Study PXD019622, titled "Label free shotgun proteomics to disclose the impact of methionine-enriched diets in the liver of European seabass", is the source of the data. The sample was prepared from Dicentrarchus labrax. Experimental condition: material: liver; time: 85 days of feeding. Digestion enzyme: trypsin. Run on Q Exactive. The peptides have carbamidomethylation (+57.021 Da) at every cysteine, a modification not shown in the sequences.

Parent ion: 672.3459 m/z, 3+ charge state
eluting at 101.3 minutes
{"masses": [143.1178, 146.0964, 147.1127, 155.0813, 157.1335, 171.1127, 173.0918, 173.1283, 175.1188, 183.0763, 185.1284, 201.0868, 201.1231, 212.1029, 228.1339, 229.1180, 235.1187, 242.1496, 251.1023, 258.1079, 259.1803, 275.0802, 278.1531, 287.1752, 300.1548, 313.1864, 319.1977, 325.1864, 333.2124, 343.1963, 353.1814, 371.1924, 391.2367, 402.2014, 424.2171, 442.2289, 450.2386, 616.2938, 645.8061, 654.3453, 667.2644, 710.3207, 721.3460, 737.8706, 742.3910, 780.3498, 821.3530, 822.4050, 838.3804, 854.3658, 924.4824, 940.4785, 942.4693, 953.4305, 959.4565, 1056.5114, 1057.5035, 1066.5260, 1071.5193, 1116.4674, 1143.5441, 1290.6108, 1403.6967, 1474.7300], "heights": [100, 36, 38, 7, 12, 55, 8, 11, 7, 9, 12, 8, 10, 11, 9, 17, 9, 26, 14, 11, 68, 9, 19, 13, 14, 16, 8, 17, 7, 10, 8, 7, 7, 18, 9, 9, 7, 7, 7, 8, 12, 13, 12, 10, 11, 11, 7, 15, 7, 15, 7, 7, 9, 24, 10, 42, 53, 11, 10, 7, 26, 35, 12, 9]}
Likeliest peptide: AVEAGIAIFSPHTSWDSVK (confident, 99%)
Mass error: -0.1 ppm; Bonds covered: 13 of 18; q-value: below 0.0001
Marked peaks: a2 at 143.12, y1 at 147.11, b2 at 171.11, int(AGI) at 242.15, int(EAG) at 258.11, b3 at 300.15, int(AGIA) at 313.19, y3 at 333.21, a4 at 343.20, b4-H2O at 353.18, b4 at 371.19, y11++ at 645.81, y6 at 721.35, y13++ at 737.87, y7 at 822.41, y8 at 959.46, y9 at 1056.51, y10 at 1143.54, y11 at 1290.61, y12 at 1403.70, y13 at 1474.73